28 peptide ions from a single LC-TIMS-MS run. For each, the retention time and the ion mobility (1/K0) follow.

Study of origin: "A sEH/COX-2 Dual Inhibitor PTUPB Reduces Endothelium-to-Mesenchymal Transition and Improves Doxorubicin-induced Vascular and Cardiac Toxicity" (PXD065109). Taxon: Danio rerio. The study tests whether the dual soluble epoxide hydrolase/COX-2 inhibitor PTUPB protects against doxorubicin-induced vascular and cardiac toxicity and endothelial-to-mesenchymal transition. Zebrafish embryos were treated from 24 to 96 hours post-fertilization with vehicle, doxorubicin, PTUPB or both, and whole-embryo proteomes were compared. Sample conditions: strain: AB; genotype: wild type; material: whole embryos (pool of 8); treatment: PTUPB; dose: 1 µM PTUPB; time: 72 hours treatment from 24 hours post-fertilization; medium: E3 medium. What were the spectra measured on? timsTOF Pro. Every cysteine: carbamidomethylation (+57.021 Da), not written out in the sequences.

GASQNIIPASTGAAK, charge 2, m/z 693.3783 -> 1/K0 0.928, RT 28.5 min
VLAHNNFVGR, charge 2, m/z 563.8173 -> 1/K0 0.883, RT 25.0 min
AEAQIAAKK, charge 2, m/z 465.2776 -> 1/K0 0.789, RT 16.1 min
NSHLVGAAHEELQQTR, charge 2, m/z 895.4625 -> 1/K0 1.135, RT 24.9 min
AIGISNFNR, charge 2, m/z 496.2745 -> 1/K0 0.818, RT 33.2 min
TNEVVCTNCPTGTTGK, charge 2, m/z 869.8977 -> 1/K0 1.046, RT 23.6 min
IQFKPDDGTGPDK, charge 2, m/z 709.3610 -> 1/K0 0.956, RT 25.9 min
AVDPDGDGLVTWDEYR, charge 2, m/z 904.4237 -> 1/K0 1.060, RT 58.8 min
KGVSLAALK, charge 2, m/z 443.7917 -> 1/K0 0.783, RT 29.1 min
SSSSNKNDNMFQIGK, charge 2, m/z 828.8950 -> 1/K0 1.022, RT 29.6 min
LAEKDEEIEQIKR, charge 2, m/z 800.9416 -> 1/K0 1.024, RT 24.8 min
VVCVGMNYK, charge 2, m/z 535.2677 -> 1/K0 0.832, RT 29.6 min
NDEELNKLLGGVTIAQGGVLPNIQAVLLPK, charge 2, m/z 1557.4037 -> 1/K0 1.471, RT 68.2 min
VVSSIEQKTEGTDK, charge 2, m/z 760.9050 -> 1/K0 1.008, RT 21.4 min
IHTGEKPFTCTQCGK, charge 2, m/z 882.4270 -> 1/K0 1.022, RT 22.1 min
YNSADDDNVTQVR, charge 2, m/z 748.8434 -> 1/K0 0.960, RT 23.7 min
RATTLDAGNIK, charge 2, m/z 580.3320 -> 1/K0 0.882, RT 23.5 min
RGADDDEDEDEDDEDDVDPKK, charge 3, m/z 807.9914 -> 1/K0 0.899, RT 20.1 min
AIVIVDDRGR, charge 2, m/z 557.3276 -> 1/K0 0.865, RT 27.5 min
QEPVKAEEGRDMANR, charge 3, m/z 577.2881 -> 1/K0 0.843, RT 20.2 min
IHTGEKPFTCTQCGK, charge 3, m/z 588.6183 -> 1/K0 0.801, RT 22.1 min
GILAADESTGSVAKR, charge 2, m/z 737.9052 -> 1/K0 1.024, RT 27.2 min
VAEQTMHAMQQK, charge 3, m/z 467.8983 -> 1/K0 0.742, RT 21.6 min
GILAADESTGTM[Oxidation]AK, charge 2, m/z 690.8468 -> 1/K0 0.929, RT 27.0 min
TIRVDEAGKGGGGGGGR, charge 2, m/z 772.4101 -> 1/K0 0.987, RT 19.2 min
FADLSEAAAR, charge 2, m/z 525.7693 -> 1/K0 0.815, RT 29.8 min
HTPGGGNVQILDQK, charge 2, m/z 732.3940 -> 1/K0 0.972, RT 27.4 min
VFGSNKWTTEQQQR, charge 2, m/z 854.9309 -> 1/K0 1.063, RT 27.8 min